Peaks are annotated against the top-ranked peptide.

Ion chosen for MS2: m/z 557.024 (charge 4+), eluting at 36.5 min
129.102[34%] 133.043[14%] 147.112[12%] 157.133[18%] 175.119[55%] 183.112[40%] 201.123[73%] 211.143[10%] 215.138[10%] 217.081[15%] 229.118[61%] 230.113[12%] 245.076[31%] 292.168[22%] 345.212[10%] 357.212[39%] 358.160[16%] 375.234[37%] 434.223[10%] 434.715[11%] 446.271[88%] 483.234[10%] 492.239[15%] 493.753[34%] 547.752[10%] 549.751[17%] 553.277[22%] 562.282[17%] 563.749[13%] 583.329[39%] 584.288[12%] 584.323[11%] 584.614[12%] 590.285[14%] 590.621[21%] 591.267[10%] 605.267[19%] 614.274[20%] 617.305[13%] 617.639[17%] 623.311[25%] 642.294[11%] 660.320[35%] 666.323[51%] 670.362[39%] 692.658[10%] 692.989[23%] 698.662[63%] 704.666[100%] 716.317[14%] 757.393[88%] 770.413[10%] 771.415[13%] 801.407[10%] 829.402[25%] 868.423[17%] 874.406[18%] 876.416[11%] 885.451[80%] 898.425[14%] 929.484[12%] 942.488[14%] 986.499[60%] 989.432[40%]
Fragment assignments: 133.043 immonium C(cam) | 175.119 y1 | 201.123 a2 | 217.081 internal DE-CO | 229.118 b2 | 230.113 internal TQ | 245.076 internal DE | 292.168 y5²⁺ | 358.160 b3 | 375.234 y3 | 434.223 y8-H2O²⁺ | 434.715 y8-NH3²⁺ | 446.271 y4 | 493.753 y9²⁺ | 553.277 y10-H2O²⁺ | 562.282 y10²⁺ | 583.329 y5 | 590.285 y15³⁺ | 590.621 y15³⁺+i | 623.311 y16³⁺ | 642.294 y11²⁺ | 666.323 y17³⁺ | 670.362 y6 | 704.666 y18³⁺ | 757.393 y7 | 801.407 a7 | 829.402 b7 | 868.423 y8-NH3 | 876.416 y15-NH3²⁺ | 885.451 y8 | 942.488 b8 | 986.499 y9
Shortlist:
1) LDEVSRELC[Carbamidomethyl]HTQSSHASLR [99%]
Explained intensity: 65%; Protein's organism: Homo sapiens; Residues whose order the peaks leave open: S5-E7, S17-L18

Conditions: Organism(s): Homo sapiens. The sample: clinical group: histologically normal; time: fetal; material: liver; extract: basic reversed-phase peptide fractionation; method: basic reversed-phase fractionation, LTQ Orbitrap Elite; fraction: 22. Proteolysis: trypsin. Fragmentation was done with HCD.